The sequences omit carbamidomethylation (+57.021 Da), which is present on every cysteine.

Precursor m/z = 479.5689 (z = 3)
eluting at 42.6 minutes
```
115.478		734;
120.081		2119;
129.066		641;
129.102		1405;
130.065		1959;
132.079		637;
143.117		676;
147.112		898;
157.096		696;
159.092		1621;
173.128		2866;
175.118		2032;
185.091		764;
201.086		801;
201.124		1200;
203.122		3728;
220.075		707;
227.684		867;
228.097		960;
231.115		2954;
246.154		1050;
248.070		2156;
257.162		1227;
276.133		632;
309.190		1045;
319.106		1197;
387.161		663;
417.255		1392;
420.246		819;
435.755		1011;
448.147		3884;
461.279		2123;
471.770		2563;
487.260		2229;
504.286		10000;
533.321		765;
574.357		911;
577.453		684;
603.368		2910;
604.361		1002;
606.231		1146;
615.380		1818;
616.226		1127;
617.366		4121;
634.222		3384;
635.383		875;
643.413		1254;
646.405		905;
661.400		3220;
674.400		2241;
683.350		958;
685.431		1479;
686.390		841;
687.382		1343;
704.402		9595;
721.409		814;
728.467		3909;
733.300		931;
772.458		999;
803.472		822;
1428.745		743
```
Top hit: SCAEWVSLSK[Carbamyl]AR
How sure: probable, 90%
Modifications: carbamylation on K10
Molecular formula: C60H97N19O20S
Theoretical neutral mass: 1435.6878 Da
Error: -2.0 ppm
Bonds covered: 10 of 11
Stretches of unproven order: S1-C2
Peak labels:
y1: 175.118
y2: 246.154
y3: 417.255
y4: 504.286
y5: 617.366
y5++: 309.190
y6: 704.402
y7: 803.472
b2: 248.070
b3: 319.106
b4: 448.147
b5: 634.222
b6: 733.300
y4-NH3: 487.260
y6-H2O: 686.390
y6-NH3: 687.382
b5-H2O: 616.226
a2: 220.075
a5: 606.231
internal SL-CO: 173.128
internal AE: 201.086
internal SL: 201.124
imm. W: 159.092

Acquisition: The sample material stems from Homo sapiens. Conditions of this sample: material: colon biopsy tissue; clinical group: severe ulcerative colitis; treatment: none (no infliximab history). Digest: trypsin. Fragment spectra were generated by HCD and measured on Orbitrap Exploris 480.